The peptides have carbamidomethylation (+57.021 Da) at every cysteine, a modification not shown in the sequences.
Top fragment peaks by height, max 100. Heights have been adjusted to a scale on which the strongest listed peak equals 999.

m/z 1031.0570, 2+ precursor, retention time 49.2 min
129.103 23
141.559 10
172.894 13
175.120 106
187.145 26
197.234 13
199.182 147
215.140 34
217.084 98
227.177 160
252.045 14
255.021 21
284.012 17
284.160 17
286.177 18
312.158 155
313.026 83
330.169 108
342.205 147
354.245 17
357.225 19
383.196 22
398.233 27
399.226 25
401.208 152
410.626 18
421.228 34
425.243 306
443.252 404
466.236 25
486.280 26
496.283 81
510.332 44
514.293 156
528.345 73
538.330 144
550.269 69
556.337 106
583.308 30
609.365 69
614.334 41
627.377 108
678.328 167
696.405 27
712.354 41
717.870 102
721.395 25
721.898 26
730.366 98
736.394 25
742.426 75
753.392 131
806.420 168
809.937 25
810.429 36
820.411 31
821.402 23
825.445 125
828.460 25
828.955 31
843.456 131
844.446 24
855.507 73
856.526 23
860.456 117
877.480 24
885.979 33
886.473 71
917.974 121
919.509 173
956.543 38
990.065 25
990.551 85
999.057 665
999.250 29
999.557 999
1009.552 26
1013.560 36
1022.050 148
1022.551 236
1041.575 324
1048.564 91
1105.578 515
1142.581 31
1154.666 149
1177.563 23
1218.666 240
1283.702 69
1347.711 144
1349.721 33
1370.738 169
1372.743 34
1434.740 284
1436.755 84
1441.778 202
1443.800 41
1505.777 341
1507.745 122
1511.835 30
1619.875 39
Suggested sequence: LIDTIASEIGELKQEM(ox)VR, secure, 99%
PTMs: oxidation on M16; Calculated monoisotopic mass: 2060.0824 Da; Mass error: +8.3 ppm; Matched intensity: 84%; Species: Homo sapiens; Observed mass: 2060.099 Da
Ion assignments: y1 at 175.12 | internal-TI-CO at 187.15 | a2 at 199.18 | internal-TI at 215.14 | internal-DT at 217.08 | b2 at 227.18 | internal-TIA at 286.18 | internal-IDT-H2O at 312.16 | internal-IDT at 330.17 | b3 at 342.21 | y3-CH4SO at 357.23 | internal-DTIA at 401.21 | y3 at 421.23 | b4-H2O at 425.24 | b4 at 443.25 | a5 at 528.35 | b5-H2O at 538.33 | y4 at 550.27 | b5 at 556.34 | b6-H2O at 609.37 | y5-CH4SO at 614.33 | b6 at 627.38 | y5 at 678.33 | b7-H2O at 696.41 | y12 2+ at 717.87 | y13-CH4SO 2+ at 721.40 | y13-CH4SO 2+ iso1 at 721.90 | y6-CH4SO at 742.43 | y13 2+ at 753.39 | y6 at 806.42 | y14 2+ at 809.94 | b8-H2O at 825.45 | y15-CH4SO 2+ at 828.46 | y15-CH4SO 2+ iso1 at 828.96 | b8 at 843.46 | y7-CH4SO at 855.51 | y15 2+ at 860.46 | y16-CH4SO 2+ at 885.98 | y16 2+ at 917.97 | y7 at 919.51 | b9 at 956.54 | precursor-CH4SO 2+ at 999.06 | precursor-CH4SO 2+ iso1 at 999.56 | b10 at 1013.56 | precursor-H2O 2+ at 1022.05 | precursor-NH3 2+ at 1022.55 | y9-CH4SO at 1041.58 | y8 at 1048.56 | y9 at 1105.58 | b11 at 1142.58 | y10-CH4SO at 1154.67 | y10 at 1218.67 | y11-CH4SO at 1283.70 | y11 at 1347.71 | y12-CH4SO at 1370.74 | y12 at 1434.74 | y13-CH4SO at 1441.78 | y13 at 1505.78 | b14 at 1511.84

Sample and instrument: Organism: Homo sapiens. Proteins were cut into peptides with trypsin. Fragmentation method: HCD.